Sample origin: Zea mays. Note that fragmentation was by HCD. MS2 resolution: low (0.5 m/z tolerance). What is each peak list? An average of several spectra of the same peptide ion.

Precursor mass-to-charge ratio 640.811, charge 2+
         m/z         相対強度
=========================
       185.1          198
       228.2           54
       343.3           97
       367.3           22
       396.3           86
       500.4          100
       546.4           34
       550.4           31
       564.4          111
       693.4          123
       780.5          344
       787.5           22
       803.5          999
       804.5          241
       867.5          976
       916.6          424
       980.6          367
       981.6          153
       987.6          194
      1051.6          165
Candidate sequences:
  SAAALSSEELM[+15.9949]R [99%]
Modifications: oxidation on M11; Formula: C51H89N15O21S; Share of listed intensity explained: 50%; Bonds covered: 6 of 11; Order not shown by the fragments: S1-A3, E9-R12
Fragment assignments:
y4+ 564.4
y5+ 693.4
y6+ 780.5
y7+ 867.5
y8+ 980.6
y9+ 1051.6
y4-H2O+ 546.4
b5-H2O+ 396.3
y8+ isotope 981.6